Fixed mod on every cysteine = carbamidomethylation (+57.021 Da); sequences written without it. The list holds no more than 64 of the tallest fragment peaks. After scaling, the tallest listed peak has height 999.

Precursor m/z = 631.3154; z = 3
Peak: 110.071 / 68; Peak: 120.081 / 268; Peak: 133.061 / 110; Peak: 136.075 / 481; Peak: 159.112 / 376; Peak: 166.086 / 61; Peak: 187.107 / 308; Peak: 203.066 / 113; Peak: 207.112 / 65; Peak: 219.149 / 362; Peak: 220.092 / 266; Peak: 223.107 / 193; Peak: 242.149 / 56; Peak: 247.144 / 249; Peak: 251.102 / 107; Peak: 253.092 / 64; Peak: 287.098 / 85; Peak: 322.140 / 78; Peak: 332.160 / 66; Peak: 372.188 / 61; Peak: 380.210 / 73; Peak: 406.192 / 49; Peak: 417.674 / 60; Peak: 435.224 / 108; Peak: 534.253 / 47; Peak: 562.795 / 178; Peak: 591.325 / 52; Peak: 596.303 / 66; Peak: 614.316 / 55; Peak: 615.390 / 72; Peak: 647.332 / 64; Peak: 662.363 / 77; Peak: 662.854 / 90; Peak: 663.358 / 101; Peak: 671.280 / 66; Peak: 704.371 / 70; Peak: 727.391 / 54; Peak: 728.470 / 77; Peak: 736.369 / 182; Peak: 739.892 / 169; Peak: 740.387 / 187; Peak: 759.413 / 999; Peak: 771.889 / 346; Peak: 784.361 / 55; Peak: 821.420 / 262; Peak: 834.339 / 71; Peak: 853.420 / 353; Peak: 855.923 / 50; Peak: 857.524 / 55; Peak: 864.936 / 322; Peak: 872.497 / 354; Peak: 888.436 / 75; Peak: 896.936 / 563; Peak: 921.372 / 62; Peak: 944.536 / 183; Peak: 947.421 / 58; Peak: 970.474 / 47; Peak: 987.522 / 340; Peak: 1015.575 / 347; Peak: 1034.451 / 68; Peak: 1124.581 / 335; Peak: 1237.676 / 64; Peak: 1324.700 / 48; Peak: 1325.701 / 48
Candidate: VSYAM[+15.9949]SLHDLPARPTAF
How sure: 0.99
Modifications: oxidation on M5 | Elemental formula: C85H130N22O25S | Mass error: -2.9 ppm | Protein: Transmembrane and coiled-coil domains protein 2 (TMCC2, O75069)
Assignments:
759.413,y7
896.936,y16^2
136.075,Y immonium
159.112,a2
872.497,y8
853.420,y15^2
771.889,y14^2
987.522,y9
1124.581,y10
864.936,y16-CH4SO^2
187.107,b2
120.081,F immonium
821.420,y15-CH4SO^2
223.107,internal-SY-CO
740.387,y14-CH4SO^2 13C
736.369,y13^2
562.795,y10^2
739.892,y14-CH4SO^2
435.224,y4
251.102,internal-SY
663.358,y12^2 13C
662.854,y12^2
322.140,internal-SYA
662.363,y6
380.210,y7^2
704.371,y13-CH4SO^2
110.071,H immonium
332.160,b3-H2O
1237.676,y11
253.092,internal-HD
166.086,y1
591.325,y5
1325.701,y12 13C
1324.700,y12

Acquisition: Species sampled: Homo sapiens. Ions fragmented via HCD.